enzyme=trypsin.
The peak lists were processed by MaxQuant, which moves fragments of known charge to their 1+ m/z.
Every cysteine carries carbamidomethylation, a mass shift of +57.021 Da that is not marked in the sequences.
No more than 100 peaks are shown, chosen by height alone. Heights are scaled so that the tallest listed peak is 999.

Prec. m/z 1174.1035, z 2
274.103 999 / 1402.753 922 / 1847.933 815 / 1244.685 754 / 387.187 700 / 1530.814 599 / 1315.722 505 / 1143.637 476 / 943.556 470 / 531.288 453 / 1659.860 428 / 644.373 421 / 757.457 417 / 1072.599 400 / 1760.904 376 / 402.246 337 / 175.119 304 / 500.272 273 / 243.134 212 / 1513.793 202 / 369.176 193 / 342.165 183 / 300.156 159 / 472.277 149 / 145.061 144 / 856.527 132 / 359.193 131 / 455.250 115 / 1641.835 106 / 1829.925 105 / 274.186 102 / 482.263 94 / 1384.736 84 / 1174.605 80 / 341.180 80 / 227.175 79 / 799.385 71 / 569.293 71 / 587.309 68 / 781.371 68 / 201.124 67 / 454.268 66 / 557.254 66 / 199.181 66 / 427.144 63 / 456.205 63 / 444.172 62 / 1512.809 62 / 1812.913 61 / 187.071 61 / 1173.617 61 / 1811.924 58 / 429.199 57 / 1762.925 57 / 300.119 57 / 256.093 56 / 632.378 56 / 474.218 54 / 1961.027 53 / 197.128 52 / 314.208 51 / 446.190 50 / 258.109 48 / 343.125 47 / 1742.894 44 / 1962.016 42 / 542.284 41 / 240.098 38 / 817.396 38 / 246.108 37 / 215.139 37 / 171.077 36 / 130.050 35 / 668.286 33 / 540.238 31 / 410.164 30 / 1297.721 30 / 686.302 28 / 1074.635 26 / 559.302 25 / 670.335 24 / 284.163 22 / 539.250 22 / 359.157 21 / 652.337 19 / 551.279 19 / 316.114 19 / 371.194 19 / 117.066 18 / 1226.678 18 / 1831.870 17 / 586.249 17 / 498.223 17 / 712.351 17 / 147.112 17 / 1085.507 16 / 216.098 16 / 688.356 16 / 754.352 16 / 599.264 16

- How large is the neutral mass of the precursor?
  2346.192 Da, where the mass equals 2 times (m/z − 1.00728).

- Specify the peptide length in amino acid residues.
  Number of residues: 22.

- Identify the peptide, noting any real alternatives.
  SGELLSTEQSATAESVLLEQVR (confidence 0.99)

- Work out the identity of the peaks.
  a2 117.07, b2 145.06, y1 175.12, int GE 187.07, int LL-CO 199.18, int LS 201.12, int EL-CO 215.14, int QS 216.10, int LL 227.18, int EQ-H2O 240.10, int EL 243.13, a3 246.11, b3-H2O 256.09, int EQ 258.11, b3 274.10, y2 274.19, int GEL 300.16, int LLS 314.21, int TEQ 359.16, a4 359.19, b4-H2O 369.18, int LEQ 371.19, b4 387.19, y3 402.25, int STEQ 446.19, a5 472.28, b5-H2O 482.26, b5 500.27, y4 531.29, b6-H2O 569.29, b6 587.31, y5 644.37, b7-H2O 670.34, b7 688.36, y6 757.46, b8-H2O 799.39, b8 817.40, y7 856.53, y8 943.56, y9 1072.60, b11-H2O 1085.51, y10 1143.64, y11-H2O 1226.68, y11 1244.69, y12-H2O 1297.72, y12 1315.72, y13-H2O 1384.74, y13 1402.75, y14-H2O 1512.81, y14-NH3 1513.79, y14 1530.81, y15-H2O 1641.84, y15 1659.86, y16-H2O 1742.89, y16 1760.90, y17-H2O 1829.93, y17 1847.93, y18 1961.03, y18 iso1 1962.02

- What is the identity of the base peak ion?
  m/z 274.103: b3, the first 3 residues (SGE), charge 1+.

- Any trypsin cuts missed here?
  Missed sites: 0.